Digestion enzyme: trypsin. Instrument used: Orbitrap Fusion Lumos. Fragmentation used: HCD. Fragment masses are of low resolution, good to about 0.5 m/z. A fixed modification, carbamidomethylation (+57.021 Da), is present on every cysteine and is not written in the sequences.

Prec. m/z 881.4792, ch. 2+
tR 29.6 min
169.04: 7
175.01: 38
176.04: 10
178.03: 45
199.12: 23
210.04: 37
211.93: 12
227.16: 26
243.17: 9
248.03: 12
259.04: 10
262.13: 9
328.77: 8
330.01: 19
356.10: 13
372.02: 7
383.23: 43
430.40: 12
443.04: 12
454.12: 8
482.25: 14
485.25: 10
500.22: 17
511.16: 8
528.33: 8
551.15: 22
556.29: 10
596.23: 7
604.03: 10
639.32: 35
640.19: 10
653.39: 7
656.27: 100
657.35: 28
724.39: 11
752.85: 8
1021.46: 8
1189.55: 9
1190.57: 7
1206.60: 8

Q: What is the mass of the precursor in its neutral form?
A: Result 1760.944 Da; calc: (m/z − 1.00728) × 2.

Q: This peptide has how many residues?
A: 16 residues.

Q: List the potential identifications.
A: {"IIEEAPAPGIDPEVRR": "99%"}

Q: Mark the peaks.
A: 175.01 (y1), 199.12 (a2), 227.16 (b2), 356.10 (b3), 430.40 (y3), 485.25 (b4), 528.33 (a5), 556.29 (b5), 604.03 (y11 2+), 639.32 (y12 2+), 653.39 (b6), 656.27 (y5), 657.35 (y5 M+1), 724.39 (b7), 1021.46 (y9-NH3), 1189.55 (y11-NH3), 1190.57 (y11-NH3 M+1), 1206.60 (y11)